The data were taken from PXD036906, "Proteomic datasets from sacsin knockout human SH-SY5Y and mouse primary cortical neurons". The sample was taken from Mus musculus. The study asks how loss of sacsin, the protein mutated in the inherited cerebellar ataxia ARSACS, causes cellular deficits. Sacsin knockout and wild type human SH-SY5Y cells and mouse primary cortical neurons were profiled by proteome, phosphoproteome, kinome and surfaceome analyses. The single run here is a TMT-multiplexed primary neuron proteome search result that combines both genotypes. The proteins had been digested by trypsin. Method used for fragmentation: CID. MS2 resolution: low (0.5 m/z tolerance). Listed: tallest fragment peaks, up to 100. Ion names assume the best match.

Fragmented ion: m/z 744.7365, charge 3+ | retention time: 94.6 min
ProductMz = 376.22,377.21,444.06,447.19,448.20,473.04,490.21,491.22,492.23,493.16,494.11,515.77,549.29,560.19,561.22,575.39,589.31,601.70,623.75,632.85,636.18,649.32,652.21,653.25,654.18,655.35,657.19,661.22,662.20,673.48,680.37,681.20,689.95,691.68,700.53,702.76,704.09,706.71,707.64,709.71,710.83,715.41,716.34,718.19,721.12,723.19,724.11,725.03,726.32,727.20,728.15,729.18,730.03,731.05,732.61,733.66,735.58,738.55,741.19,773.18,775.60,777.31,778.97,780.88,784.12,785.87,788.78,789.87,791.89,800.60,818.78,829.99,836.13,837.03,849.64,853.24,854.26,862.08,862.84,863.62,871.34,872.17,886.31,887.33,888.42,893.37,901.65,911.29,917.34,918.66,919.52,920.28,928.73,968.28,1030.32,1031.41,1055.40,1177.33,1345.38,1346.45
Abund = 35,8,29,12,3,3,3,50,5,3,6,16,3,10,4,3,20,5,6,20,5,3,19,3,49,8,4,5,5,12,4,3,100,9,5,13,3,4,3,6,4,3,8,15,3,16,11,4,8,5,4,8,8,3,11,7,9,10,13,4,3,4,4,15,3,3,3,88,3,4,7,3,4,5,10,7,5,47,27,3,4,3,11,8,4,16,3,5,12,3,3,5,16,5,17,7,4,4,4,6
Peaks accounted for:
ion	m/z
y(1) +K(tmt)	376.22
y(2) +D	491.22
y(3) +Y	654.18
y(4) +S	741.19
y(6) +GL	911.29
y(7) +G	968.28
y(8) +S	1055.40
y(9)++ +F	601.70
b(3) +(tmt)-NSE	560.19
b(4) +P	657.19
b(6) +FI	917.34
b(7) +I	1030.32
b(7)++	515.77
b(8)++ +F	589.31
b(9)++ +S	632.85
b(11)++ +GG	689.95
b(13)++ +LS	789.87
b(15)++ +YD	928.73
y(3)-H2O	636.18
y(4)-H2O	723.19
y(6)-H2O	893.37
b(10)-H2O++	652.21
b(13)-H2O++	780.88
p-H2O+++	738.55
y(1) isotope	377.21
y(2) isotope	492.23
b(3) isotope	561.22
y(3) isotope	655.35
b(7) isotope	1031.41
Potential peptides:
#1 (tmt)-NSEPFIIFSGGLSYDK(tmt) 99%
Chemical formula: C98[13C]8H160N20[15N]2O30; Theoretical neutral mass: 2231.1880 Da; Precursor error: -0.1 ppm; Backbone bonds with an ion: 12 of 15; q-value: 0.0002; Source protein: Syntaxin-binding protein 5-like (Stxbp5l, Q5DQR4); Residues: 317-332; Stretches of unproven order: N1-E3, F5-I6